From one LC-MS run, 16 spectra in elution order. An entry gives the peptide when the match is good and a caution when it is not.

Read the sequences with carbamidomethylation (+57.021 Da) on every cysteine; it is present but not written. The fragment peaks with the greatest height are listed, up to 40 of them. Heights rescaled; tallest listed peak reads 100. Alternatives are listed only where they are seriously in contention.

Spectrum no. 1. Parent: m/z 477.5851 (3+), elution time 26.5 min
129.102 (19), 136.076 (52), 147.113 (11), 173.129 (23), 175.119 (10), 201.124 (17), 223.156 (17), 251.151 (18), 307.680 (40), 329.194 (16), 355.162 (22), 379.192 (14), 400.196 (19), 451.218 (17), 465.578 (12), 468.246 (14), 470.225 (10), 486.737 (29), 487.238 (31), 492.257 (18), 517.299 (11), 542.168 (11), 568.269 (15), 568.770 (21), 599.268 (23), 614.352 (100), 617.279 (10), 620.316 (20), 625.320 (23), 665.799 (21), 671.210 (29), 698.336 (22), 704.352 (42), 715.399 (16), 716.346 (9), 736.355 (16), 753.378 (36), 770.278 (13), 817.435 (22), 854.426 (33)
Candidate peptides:
1. ETKEEVTPEQLK - 0.90
Mods: none; Elemental formula: C61H103N15O24; Theoretical neutral mass: 1429.7300 Da; Precursor error: +2.4 ppm; Share of listed intensity explained: 36%; Bond coverage: 5 of 11; Order taken from the database: E1-E5, E9-L11
Interpreted peaks:
129.102 19 y1-H2O
136.076 52 ?
147.113 11 y1
173.129 23 ?
175.119 10 ?
201.124 17 ?
223.156 17 ?
251.151 18 ?
307.680 40 y5^2
329.194 16 ?
355.162 22 PEQ internal
379.192 14 ?
400.196 19 b7-H2O^2
451.218 17 ?
465.578 12 ?
468.246 14 PEQL internal
470.225 10 b4-H2O
486.737 29 ?
487.238 31 ?
492.257 18 ?
517.299 11 y4
542.168 11 ?
568.269 15 ?
568.770 21 ?
599.268 23 b5-H2O
614.352 100 y5
617.279 10 b5
620.316 20 ?
625.320 23 ?
665.799 21 ?
671.210 29 ?
698.336 22 b6-H2O
704.352 42 ?
715.399 16 y6
716.346 9 b6
736.355 16 ?
753.378 36 ?
770.278 13 ?
817.435 22 ?
854.426 33 ?
Probably mixed in: DCHEEVYAGSHQYPGR (4+, m/z 476.96): 175.119 y1; 329.194 y3; 492.257 y4; 542.168 b4; 620.316 y5; 671.210 b5; 770.278 b6

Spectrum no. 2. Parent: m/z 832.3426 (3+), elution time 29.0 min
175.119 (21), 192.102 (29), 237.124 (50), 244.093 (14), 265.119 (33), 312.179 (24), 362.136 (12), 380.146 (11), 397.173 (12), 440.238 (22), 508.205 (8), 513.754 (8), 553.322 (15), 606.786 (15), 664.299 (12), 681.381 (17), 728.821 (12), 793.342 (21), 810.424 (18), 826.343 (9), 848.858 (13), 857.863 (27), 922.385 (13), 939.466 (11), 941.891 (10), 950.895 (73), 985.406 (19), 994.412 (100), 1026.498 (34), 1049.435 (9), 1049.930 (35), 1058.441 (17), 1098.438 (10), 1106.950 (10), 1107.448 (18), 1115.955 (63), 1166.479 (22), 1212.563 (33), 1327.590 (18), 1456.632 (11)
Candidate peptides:
1. YTDQSGEEEEDGESEEQLQHR - 0.99
Mods: none; Elemental formula: C99H147N29O47; Theoretical neutral mass: 2494.0004 Da; Precursor error: +2.2 ppm; Share of listed intensity explained: 94%; Bond coverage: 19 of 20; Order taken from the database: G12-E13
Interpreted peaks:
175.119 21 y1
192.102 29 ?
237.124 50 a2
244.093 14 DQ internal
265.119 33 b2
312.179 24 y2
362.136 12 b3-H2O
380.146 11 b3
397.173 12 ?
440.238 22 y3
508.205 8 b4
513.754 8 y8^2
553.322 15 y4
606.786 15 y10^2
664.299 12 y11^2
681.381 17 y5
728.821 12 y12^2
793.342 21 y13^2
810.424 18 y6
826.343 9 p-H2O^3
848.858 13 y14-H2O^2
857.863 27 y14^2
922.385 13 y15^2
939.466 11 y7
941.891 10 y16-H2O^2
950.895 73 y16^2
985.406 19 y17-H2O^2
994.412 100 y17^2
1026.498 34 y8
1049.435 9 y18-H2O^2
1049.930 35 y18-NH3^2
1058.441 17 y18^2
1098.438 10 ?
1106.950 10 y19-H2O^2
1107.448 18 y19-NH3^2
1115.955 63 y19^2
1166.479 22 y20^2
1212.563 33 y10
1327.590 18 y11
1456.632 11 y12

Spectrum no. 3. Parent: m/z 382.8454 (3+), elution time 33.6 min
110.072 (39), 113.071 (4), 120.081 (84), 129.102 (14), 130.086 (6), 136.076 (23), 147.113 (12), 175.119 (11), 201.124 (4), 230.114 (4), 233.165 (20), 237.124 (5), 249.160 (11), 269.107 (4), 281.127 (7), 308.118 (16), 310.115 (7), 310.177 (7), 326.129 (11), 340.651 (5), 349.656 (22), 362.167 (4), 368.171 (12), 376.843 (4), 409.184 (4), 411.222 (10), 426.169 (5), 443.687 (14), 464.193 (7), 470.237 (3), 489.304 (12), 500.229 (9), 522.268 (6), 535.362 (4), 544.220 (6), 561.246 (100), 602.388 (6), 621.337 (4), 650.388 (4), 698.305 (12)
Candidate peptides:
1. FLGMHPCER - 0.99
Mods: only the fixed ones; Elemental formula: C49H75N15O13S2; Theoretical neutral mass: 1145.5110 Da; Precursor error: +2.9 ppm; Share of listed intensity explained: 66%; Bond coverage: 6 of 8; Order taken from the database: G3-M4, C7-E8
Interpreted peaks:
110.072 39 imm(H)
113.071 4 ?
120.081 84 imm(F)
129.102 14 ?
130.086 6 ?
136.076 23 ?
147.113 12 ?
175.119 11 y1
201.124 4 ?
230.114 4 ?
233.165 20 a2
237.124 5 ?
249.160 11 ?
269.107 4 MH internal
281.127 7 y4^2
308.118 16 ?
310.115 7 ?
310.177 7 ?
326.129 11 GMH internal
340.651 5 y5-H2O^2
349.656 22 y5^2
362.167 4 ?
368.171 12 ?
376.843 4 p-H2O^3
409.184 4 ?
411.222 10 ?
426.169 5 ?
443.687 14 y7^2
464.193 7 y3
470.237 3 ?
489.304 12 ?
500.229 9 y8^2
522.268 6 ?
535.362 4 ?
544.220 6 y4-NH3
561.246 100 y4
602.388 6 ?
621.337 4 ?
650.388 4 ?
698.305 12 y5

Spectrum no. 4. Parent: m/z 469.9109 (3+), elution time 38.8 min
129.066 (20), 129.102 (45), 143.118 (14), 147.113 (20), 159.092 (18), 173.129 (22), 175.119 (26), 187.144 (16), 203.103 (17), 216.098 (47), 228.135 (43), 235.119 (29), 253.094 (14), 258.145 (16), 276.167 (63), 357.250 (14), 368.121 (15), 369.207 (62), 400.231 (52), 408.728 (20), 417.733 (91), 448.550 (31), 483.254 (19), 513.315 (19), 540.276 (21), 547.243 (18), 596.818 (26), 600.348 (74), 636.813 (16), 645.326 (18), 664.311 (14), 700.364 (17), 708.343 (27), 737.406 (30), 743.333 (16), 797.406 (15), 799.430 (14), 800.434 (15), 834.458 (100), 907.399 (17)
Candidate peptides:
1. TNLNMPHSLPQR - 0.99
Mods: none; Elemental formula: C59H98N20O18S; Theoretical neutral mass: 1406.7089 Da; Precursor error: +1.4 ppm; Share of listed intensity explained: 58%; Bond coverage: 9 of 11; Order taken from the database: T1-N2, P10-Q11
Interpreted peaks:
129.066 20 ?
129.102 45 ?
143.118 14 ?
147.113 20 ?
159.092 18 ?
173.129 22 ?
175.119 26 y1
187.144 16 ?
203.103 17 ?
216.098 47 b2
228.135 43 NL internal
235.119 29 PH internal
253.094 14 ?
258.145 16 ?
276.167 63 ?
357.250 14 ?
368.121 15 ?
369.207 62 y6^2
400.231 52 y3
408.728 20 y7-H2O^2
417.733 91 y7^2
448.550 31 ?
483.254 19 y8^2
513.315 19 y4
540.276 21 y9^2
547.243 18 ?
596.818 26 y10^2
600.348 74 y5
636.813 16 ?
645.326 18 y11-NH3^2
664.311 14 ?
700.364 17 ?
708.343 27 ?
737.406 30 y6
743.333 16 ?
797.406 15 ?
799.430 14 ?
800.434 15 ?
834.458 100 y7
907.399 17 ?

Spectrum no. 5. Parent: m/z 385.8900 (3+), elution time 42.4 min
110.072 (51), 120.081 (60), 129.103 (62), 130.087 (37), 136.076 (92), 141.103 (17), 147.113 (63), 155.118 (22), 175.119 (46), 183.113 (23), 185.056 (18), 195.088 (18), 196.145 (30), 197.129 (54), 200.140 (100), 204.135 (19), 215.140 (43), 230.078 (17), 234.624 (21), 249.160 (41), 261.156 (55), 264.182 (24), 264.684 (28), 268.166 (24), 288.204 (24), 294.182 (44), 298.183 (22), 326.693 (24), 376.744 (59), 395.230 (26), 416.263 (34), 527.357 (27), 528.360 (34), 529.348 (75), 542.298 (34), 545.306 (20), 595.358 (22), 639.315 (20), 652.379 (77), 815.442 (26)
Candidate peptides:
1. NILYGPLHTK - 0.90
Mods: none; Elemental formula: C54H86N14O14; Theoretical neutral mass: 1154.6448 Da; Precursor error: +2.9 ppm; Share of listed intensity explained: 39%; Bond coverage: 4 of 9; Order taken from the database: N1-L3, P6-T9
Interpreted peaks:
110.072 51 imm(H)
120.081 60 ?
129.103 62 y1-H2O
130.087 37 y1-NH3
136.076 92 imm(Y)
141.103 17 ?
147.113 63 y1
155.118 22 ?
175.119 46 ?
183.113 23 ?
185.056 18 ?
195.088 18 ?
196.145 30 ?
197.129 54 ?
200.140 100 a2
204.135 19 ?
215.140 43 ?
230.078 17 ?
234.624 21 ?
249.160 41 ?
261.156 55 ?
264.182 24 ?
264.684 28 ?
268.166 24 GPL internal
288.204 24 ?
294.182 44 ?
298.183 22 y5^2
326.693 24 y6^2
376.744 59 ?
395.230 26 ?
416.263 34 ?
527.357 27 ?
528.360 34 ?
529.348 75 ?
542.298 34 ?
545.306 20 ?
595.358 22 y5
639.315 20 ?
652.379 77 y6
815.442 26 y7

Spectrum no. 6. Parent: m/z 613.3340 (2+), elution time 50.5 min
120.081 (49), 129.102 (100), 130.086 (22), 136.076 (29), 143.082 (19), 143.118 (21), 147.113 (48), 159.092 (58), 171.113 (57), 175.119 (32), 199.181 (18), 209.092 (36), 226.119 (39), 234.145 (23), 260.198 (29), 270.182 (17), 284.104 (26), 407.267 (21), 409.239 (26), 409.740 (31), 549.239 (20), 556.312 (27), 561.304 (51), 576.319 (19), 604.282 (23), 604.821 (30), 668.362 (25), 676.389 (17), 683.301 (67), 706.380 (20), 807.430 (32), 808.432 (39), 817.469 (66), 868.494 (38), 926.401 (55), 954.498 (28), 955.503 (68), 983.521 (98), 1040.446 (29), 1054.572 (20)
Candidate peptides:
1. NKDAYNIFLK - 0.99
Mods: none; Elemental formula: C57H88N14O16; Theoretical neutral mass: 1224.6503 Da; Precursor error: +2.6 ppm; Share of listed intensity explained: 36%; Bond coverage: 6 of 9; Order taken from the database: A4-I7
Interpreted peaks:
120.081 49 imm(F)
129.102 100 y1-H2O
130.086 22 y1-NH3
136.076 29 imm(Y)
143.082 19 ?
143.118 21 ?
147.113 48 y1
159.092 58 ?
171.113 57 ?
175.119 32 ?
199.181 18 ?
209.092 36 ?
226.119 39 b2-NH3
234.145 23 ?
260.198 29 y2
270.182 17 ?
284.104 26 ?
407.267 21 y3
409.239 26 ?
409.740 31 ?
549.239 20 ?
556.312 27 y9^2
561.304 51 ?
576.319 19 ?
604.282 23 ?
604.821 30 p-NH3^2
668.362 25 ?
676.389 17 ?
683.301 67 ?
706.380 20 ?
807.430 32 ?
808.432 39 ?
817.469 66 ?
868.494 38 y7
926.401 55 ?
954.498 28 ?
955.503 68 ?
983.521 98 y8
1040.446 29 ?
1054.572 20 ?

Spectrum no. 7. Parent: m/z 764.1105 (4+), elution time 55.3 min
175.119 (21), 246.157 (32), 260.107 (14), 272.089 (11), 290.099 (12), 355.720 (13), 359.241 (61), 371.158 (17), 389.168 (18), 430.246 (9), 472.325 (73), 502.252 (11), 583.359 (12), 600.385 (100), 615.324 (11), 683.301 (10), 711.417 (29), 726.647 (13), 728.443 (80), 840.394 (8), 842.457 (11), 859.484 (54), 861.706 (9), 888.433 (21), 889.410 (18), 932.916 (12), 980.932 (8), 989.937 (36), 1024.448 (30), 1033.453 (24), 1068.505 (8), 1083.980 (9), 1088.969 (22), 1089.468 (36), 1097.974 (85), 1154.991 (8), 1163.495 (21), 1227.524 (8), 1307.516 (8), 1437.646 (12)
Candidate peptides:
1. SDSVIEKEPEADHPQDSNSEMQQILAR - 0.99
Mods: none; Elemental formula: C125H201N37O50S; Theoretical neutral mass: 3052.4044 Da; Precursor error: +2.8 ppm; Share of listed intensity explained: 89%; Bond coverage: 15 of 26; Order taken from the database: S1-S3, E6-E8, P9-H13, P14-S17
Interpreted peaks:
175.119 21 y1
246.157 32 y2
260.107 14 MQ internal
272.089 11 b3-H2O
290.099 12 b3
355.720 13 ?
359.241 61 y3
371.158 17 b4-H2O
389.168 18 b4
430.246 9 y7^2
472.325 73 y4
502.252 11 b5
583.359 12 y5-NH3
600.385 100 y5
615.324 11 ?
683.301 10 ?
711.417 29 y6-NH3
726.647 13 ?
728.443 80 y6
840.394 8 ?
842.457 11 y7-NH3
859.484 54 y7
861.706 9 ?
888.433 21 b8
889.410 18 ?
932.916 12 b17^2
980.932 8 b18-H2O^2
989.937 36 b18^2
1024.448 30 b19-H2O^2
1033.453 24 b19^2
1068.505 8 ?
1083.980 9 ?
1088.969 22 b20-H2O^2
1089.468 36 b20-NH3^2
1097.974 85 b20^2
1154.991 8 b21-NH3^2
1163.495 21 b21^2
1227.524 8 b22^2
1307.516 8 ?
1437.646 12 b13

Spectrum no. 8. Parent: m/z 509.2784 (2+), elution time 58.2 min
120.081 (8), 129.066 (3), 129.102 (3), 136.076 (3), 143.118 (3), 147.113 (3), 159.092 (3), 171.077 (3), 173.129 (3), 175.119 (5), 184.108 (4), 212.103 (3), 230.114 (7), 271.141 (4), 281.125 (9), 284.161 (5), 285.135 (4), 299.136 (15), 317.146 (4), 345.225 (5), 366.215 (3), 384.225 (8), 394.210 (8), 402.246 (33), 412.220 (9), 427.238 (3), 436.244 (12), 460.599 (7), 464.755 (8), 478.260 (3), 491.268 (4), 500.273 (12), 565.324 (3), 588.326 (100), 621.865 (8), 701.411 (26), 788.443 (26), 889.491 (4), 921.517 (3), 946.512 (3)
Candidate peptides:
1. AGTSIWGGLR - 0.99
Mods: none; Elemental formula: C45H72N14O13; Theoretical neutral mass: 1016.5403 Da; Precursor error: +1.9 ppm; Share of listed intensity explained: 73%; Bond coverage: 8 of 9; Order taken from the database: G8-L9
Interpreted peaks:
120.081 8 ?
129.066 3 b2
129.102 3 ?
136.076 3 ?
143.118 3 ?
147.113 3 ?
159.092 3 imm(W)
171.077 3 ?
173.129 3 ?
175.119 5 y1
184.108 4 ?
212.103 3 b3-H2O
230.114 7 b3
271.141 4 ?
281.125 9 ?
284.161 5 ?
285.135 4 ?
299.136 15 b4-H2O
317.146 4 b4
345.225 5 y3
366.215 3 ?
384.225 8 ?
394.210 8 ?
402.246 33 y4
412.220 9 b5-H2O
427.238 3 ?
436.244 12 y8-H2O^2
460.599 7 ?
464.755 8 y9-H2O^2
478.260 3 ?
491.268 4 ?
500.273 12 p-H2O^2
565.324 3 ?
588.326 100 y5
621.865 8 ?
701.411 26 y6
788.443 26 y7
889.491 4 y8
921.517 3 ?
946.512 3 y9

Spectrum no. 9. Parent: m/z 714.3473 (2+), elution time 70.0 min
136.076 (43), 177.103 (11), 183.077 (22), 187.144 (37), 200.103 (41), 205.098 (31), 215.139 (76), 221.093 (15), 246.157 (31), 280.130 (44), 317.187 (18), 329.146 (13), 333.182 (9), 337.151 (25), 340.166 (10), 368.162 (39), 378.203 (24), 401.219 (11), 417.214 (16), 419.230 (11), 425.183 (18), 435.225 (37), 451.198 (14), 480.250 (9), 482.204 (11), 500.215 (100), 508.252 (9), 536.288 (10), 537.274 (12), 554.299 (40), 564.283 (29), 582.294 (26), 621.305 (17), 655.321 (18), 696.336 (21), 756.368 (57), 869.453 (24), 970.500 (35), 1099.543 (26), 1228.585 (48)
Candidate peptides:
1. AQEETITFFDAR - 0.99
Mods: none; Elemental formula: C63H94N16O22; Theoretical neutral mass: 1426.6729 Da; Precursor error: +5.0 ppm; Share of listed intensity explained: 30%; Bond coverage: 8 of 11; Order taken from the database: A1-Q2, F9-D10, A11-R12
Interpreted peaks:
136.076 43 ?
177.103 11 ?
183.077 22 b2-NH3
187.144 37 ?
200.103 41 b2
205.098 31 ?
215.139 76 ?
221.093 15 ?
246.157 31 y2
280.130 44 ?
317.187 18 ?
329.146 13 b3
333.182 9 ?
337.151 25 ?
340.166 10 ?
368.162 39 ?
378.203 24 ?
401.219 11 ?
417.214 16 ?
419.230 11 ?
425.183 18 ?
435.225 37 ?
451.198 14 ?
480.250 9 ?
482.204 11 ?
500.215 100 ?
508.252 9 y4
536.288 10 ?
537.274 12 ?
554.299 40 ?
564.283 29 ?
582.294 26 ?
621.305 17 ?
655.321 18 y5
696.336 21 ?
756.368 57 y6
869.453 24 y7
970.500 35 y8
1099.543 26 y9
1228.585 48 y10

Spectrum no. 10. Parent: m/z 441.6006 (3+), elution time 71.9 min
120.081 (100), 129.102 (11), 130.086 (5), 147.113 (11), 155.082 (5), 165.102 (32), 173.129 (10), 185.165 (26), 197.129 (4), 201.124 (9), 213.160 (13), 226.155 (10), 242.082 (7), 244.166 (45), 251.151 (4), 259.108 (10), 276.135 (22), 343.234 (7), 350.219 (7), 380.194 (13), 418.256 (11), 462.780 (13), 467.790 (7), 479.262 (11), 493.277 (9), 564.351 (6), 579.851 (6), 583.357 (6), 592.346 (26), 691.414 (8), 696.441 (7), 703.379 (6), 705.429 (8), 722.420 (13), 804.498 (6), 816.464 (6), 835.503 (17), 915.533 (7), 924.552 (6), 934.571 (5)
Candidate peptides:
1. FQLVIEHLVPK - 0.99
Mods: none; Elemental formula: C64H103N15O15; Theoretical neutral mass: 1321.7758 Da; Precursor error: +3.1 ppm; Share of listed intensity explained: 70%; Bond coverage: 7 of 10; Order taken from the database: F1-Q2, E6-L8
Interpreted peaks:
120.081 100 imm(F)
129.102 11 y1-H2O
130.086 5 y1-NH3
147.113 11 y1
155.082 5 ?
165.102 32 ?
173.129 10 ?
185.165 26 LV-CO internal
197.129 4 VP internal
201.124 9 ?
213.160 13 LV internal
226.155 10 y2-H2O
242.082 7 ?
244.166 45 y2
251.151 4 HL internal
259.108 10 b2-NH3
276.135 22 b2
343.234 7 y3
350.219 7 HLV internal
380.194 13 IEH internal
418.256 11 y7^2
462.780 13 ?
467.790 7 y8^2
479.262 11 VIEH internal
493.277 9 IEHL internal
564.351 6 ?
579.851 6 y10-NH3^2
583.357 6 b5-H2O
592.346 26 ?
691.414 8 ?
696.441 7 ?
703.379 6 ?
705.429 8 ?
722.420 13 y6
804.498 6 ?
816.464 6 ?
835.503 17 y7
915.533 7 ?
924.552 6 ?
934.571 5 y8

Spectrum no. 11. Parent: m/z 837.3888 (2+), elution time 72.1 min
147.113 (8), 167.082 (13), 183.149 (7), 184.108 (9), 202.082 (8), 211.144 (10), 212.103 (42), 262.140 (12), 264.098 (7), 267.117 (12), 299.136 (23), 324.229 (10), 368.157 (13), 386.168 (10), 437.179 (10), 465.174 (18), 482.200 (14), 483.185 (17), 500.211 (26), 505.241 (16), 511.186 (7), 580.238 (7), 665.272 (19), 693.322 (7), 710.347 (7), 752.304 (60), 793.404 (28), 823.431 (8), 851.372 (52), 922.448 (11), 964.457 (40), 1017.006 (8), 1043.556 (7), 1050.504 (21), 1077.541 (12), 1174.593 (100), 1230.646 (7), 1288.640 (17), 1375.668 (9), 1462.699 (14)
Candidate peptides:
1. MYTDIQEPMFTAAR - 0.90
Mods: none; Elemental formula: C73H112N18O23S2; Theoretical neutral mass: 1672.7589 Da; Precursor error: +2.5 ppm; Share of listed intensity explained: 13%; Bond coverage: 4 of 13; Order taken from the database: M1-D4, P8-R14
Interpreted peaks:
147.113 8 ?
167.082 13 ?
183.149 7 ?
184.108 9 ?
202.082 8 ?
211.144 10 ?
212.103 42 ?
262.140 12 ?
264.098 7 ?
267.117 12 a2
299.136 23 ?
324.229 10 ?
368.157 13 a3
386.168 10 ?
437.179 10 ?
465.174 18 ?
482.200 14 ?
483.185 17 ?
500.211 26 ?
505.241 16 ?
511.186 7 b4
580.238 7 ?
665.272 19 ?
693.322 7 ?
710.347 7 ?
752.304 60 ?
793.404 28 y7
823.431 8 ?
851.372 52 ?
922.448 11 y8
964.457 40 ?
1017.006 8 ?
1043.556 7 ?
1050.504 21 y9
1077.541 12 ?
1174.593 100 ?
1230.646 7 ?
1288.640 17 ?
1375.668 9 ?
1462.699 14 ?

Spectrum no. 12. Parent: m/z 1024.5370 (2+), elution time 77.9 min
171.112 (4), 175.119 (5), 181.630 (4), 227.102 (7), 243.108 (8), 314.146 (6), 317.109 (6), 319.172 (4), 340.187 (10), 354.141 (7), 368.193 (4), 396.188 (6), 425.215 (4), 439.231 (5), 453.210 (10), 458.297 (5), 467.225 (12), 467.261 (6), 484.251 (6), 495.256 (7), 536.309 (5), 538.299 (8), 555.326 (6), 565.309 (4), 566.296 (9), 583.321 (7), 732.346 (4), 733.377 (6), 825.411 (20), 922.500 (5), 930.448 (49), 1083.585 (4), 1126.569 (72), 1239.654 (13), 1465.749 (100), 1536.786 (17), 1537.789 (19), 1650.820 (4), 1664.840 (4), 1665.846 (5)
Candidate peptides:
1. GIVNGAAPELPVPTGGPMAGSR - 0.90
Mods: none; Elemental formula: C88H146N26O28S; Theoretical neutral mass: 2047.0521 Da; Precursor error: +3.6 ppm; Share of listed intensity explained: 78%; Bond coverage: 10 of 21; Order taken from the database: G1-I2, V3-N4, G5-A6, P8-E9, P11-V12, P13-T14, G15-A19, G20-S21
Interpreted peaks:
171.112 4 b2
175.119 5 y1
181.630 4 ?
227.102 7 PE internal
243.108 8 NGA internal
314.146 6 NGAA internal
317.109 6 ?
319.172 4 y3
340.187 10 PEL internal
354.141 7 ?
368.193 4 ?
396.188 6 ?
425.215 4 ?
439.231 5 ?
453.210 10 ?
458.297 5 ?
467.225 12 ?
467.261 6 ?
484.251 6 ?
495.256 7 b6-NH3
536.309 5 PELPV internal
538.299 8 ?
555.326 6 a7
565.309 4 b7-H2O
566.296 9 b7-NH3
583.321 7 b7
732.346 4 y8
733.377 6 y15^2
825.411 20 ?
922.500 5 b10
930.448 49 y10
1083.585 4 ?
1126.569 72 y12
1239.654 13 y13
1465.749 100 y15
1536.786 17 y16
1537.789 19 y16 13C
1650.820 4 ?
1664.840 4 y18
1665.846 5 y18 13C

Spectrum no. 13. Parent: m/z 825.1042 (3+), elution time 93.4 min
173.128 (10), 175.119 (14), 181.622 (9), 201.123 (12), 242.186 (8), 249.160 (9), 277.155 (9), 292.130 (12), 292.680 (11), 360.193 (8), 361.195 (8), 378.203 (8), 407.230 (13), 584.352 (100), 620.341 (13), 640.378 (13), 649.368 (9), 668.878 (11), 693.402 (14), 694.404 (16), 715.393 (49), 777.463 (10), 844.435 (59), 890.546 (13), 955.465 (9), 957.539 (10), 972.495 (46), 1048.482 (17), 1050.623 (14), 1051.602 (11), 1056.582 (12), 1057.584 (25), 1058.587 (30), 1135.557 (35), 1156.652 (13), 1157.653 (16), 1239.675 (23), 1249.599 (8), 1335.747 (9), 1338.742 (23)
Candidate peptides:
1. LKPNPNLLFSDVYQEMPAQLR - 0.99
Mods: none; Elemental formula: C112H177N29O32S; Theoretical neutral mass: 2472.2835 Da; Precursor error: +2.9 ppm; Share of listed intensity explained: 59%; Bond coverage: 10 of 20; Order taken from the database: L1-K2, P3-L7, F9-D11, P17-L20
Interpreted peaks:
173.128 10 ?
175.119 14 y1
181.622 9 ?
201.123 12 ?
242.186 8 b2
249.160 9 ?
277.155 9 ?
292.130 12 YQ internal
292.680 11 y5^2
360.193 8 ?
361.195 8 ?
378.203 8 ?
407.230 13 ?
584.352 100 y5
620.341 13 b11^2
640.378 13 ?
649.368 9 PNPNLL internal
668.878 11 ?
693.402 14 ?
694.404 16 ?
715.393 49 y6
777.463 10 b7
844.435 59 y7
890.546 13 b8
955.465 9 y8-NH3
957.539 10 ?
972.495 46 y8
1048.482 17 ?
1050.623 14 ?
1051.602 11 ?
1056.582 12 ?
1057.584 25 ?
1058.587 30 ?
1135.557 35 y9
1156.652 13 ?
1157.653 16 ?
1239.675 23 b11
1249.599 8 ?
1335.747 9 ?
1338.742 23 b12

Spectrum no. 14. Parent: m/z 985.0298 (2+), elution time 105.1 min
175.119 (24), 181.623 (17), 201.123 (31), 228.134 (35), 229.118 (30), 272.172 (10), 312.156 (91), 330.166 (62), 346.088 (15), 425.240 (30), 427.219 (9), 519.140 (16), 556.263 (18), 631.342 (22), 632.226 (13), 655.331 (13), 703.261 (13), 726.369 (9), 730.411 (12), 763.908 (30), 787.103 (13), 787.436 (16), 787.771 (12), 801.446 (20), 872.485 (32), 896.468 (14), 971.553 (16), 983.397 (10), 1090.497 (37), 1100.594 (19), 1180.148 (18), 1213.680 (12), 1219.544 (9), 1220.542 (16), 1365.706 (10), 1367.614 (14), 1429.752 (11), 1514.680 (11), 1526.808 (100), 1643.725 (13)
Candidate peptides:
1. DITLPSELEVAAVQIENK - 0.99
Mods: none; Elemental formula: C86H145N21O31; Theoretical neutral mass: 1968.0415 Da; Precursor error: +1.8 ppm; Share of listed intensity explained: 66%; Bond coverage: 11 of 17; Order taken from the database: D1-I2, S6-E7, Q14-K18
Interpreted peaks:
175.119 24 ?
181.623 17 ?
201.123 31 a2
228.134 35 VQ internal
229.118 30 b2
272.172 10 ?
312.156 91 b3-H2O
330.166 62 b3
346.088 15 ?
425.240 30 b4-H2O
427.219 9 LPSE internal
519.140 16 ?
556.263 18 PSELE internal
631.342 22 y5
632.226 13 ?
655.331 13 PSELEV internal
703.261 13 ?
726.369 9 ?
730.411 12 y6
763.908 30 y14^2
787.103 13 ?
787.436 16 ?
787.771 12 ?
801.446 20 y7
872.485 32 y8
896.468 14 ?
971.553 16 y9
983.397 10 ?
1090.497 37 ?
1100.594 19 y10
1180.148 18 ?
1213.680 12 y11
1219.544 9 ?
1220.542 16 ?
1365.706 10 ?
1367.614 14 ?
1429.752 11 y13
1514.680 11 ?
1526.808 100 y14
1643.725 13 ?

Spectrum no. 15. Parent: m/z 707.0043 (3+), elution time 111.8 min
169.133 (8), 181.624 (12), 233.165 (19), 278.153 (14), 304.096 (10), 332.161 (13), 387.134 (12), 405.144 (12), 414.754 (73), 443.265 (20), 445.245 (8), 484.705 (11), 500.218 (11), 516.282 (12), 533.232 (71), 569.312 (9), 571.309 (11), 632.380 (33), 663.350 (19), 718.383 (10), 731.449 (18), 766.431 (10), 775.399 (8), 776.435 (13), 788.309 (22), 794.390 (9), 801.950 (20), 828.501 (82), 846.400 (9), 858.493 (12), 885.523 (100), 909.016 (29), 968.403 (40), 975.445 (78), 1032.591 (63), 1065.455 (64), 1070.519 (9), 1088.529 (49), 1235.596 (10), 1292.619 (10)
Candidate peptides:
1. LFPYALAFMPPGYEEDMK - 0.60
2. none of these - 0.40
Interpreted peaks:
169.133 8 ?
181.624 12 ?
233.165 19 a2
278.153 14 y2
304.096 10 ?
332.161 13 PYA internal
387.134 12 ?
405.144 12 ?
414.754 73 ?
443.265 20 ?
445.245 8 PYAL internal
484.705 11 y8^2
500.218 11 ?
516.282 12 PYALA internal
533.232 71 y9^2
569.312 9 ?
571.309 11 ?
632.380 33 ?
663.350 19 PYALAF internal
718.383 10 ?
731.449 18 ?
766.431 10 ?
775.399 8 ?
776.435 13 b7
788.309 22 ?
794.390 9 ?
801.950 20 ?
828.501 82 ?
846.400 9 ?
858.493 12 ?
885.523 100 ?
909.016 29 ?
968.403 40 y8
975.445 78 ?
1032.591 63 ?
1065.455 64 y9
1070.519 9 ?
1088.529 49 ?
1235.596 10 ?
1292.619 10 ?

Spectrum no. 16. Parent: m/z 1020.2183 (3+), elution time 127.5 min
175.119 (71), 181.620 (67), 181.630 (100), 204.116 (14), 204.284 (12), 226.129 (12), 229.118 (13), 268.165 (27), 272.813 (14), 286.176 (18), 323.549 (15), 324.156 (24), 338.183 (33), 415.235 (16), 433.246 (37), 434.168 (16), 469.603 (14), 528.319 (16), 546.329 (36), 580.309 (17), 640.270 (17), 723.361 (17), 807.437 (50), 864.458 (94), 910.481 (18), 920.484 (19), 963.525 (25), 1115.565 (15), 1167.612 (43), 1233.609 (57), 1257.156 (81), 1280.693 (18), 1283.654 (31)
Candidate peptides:
1. ATLFLPPEPGPYPGILDLFGVGGGLLEYR - 0.90
Mods: none; Elemental formula: C147H220N32O39; Theoretical neutral mass: 3057.6215 Da; Precursor error: +3.8 ppm; Share of listed intensity explained: 59%; Bond coverage: 11 of 28; Order taken from the database: A1-L3, P6-D17, F19-G20, G23-L25, L26-E27
Interpreted peaks:
175.119 71 y1
181.620 67 ?
181.630 100 ?
204.116 14 ?
204.284 12 ?
226.129 12 ?
229.118 13 LD internal
268.165 27 b3-H2O
272.813 14 ?
286.176 18 b3
323.549 15 ?
324.156 24 PPE internal
338.183 33 y2
415.235 16 b4-H2O
433.246 37 b4
434.168 16 ?
469.603 14 ?
528.319 16 b5-H2O
546.329 36 b5
580.309 17 y4
640.270 17 ?
723.361 17 ?
807.437 50 y7
864.458 94 y8
910.481 18 ?
920.484 19 ?
963.525 25 y9
1115.565 15 ?
1167.612 43 y11
1233.609 57 ?
1257.156 81 y24^2
1280.693 18 y12
1283.654 31 ?

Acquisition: Species of origin: Cricetulus griseus. A non-antibody-producing CHO-K1GS cell line was grown in shake flasks to compare the proteome of exponential and stationary growth phases. Cells were harvested at 96 h (exponential, n = 4 flasks) and at 168 h (stationary, n = 4 flasks) after seeding. Sample conditions: strain: CHO-K1GS (non-antibody producing); material: cell pellet; medium: CD FortiCHO with 4 mM L-glutamine; treatment: cycloheximide before harvest; dose: 100 µg/ml for 5 min; time: 96 h (exponential phase). Peptides were generated by digestion with trypsin. Fragmentation was carried out by HCD, with Orbitrap Eclipse as the instrument.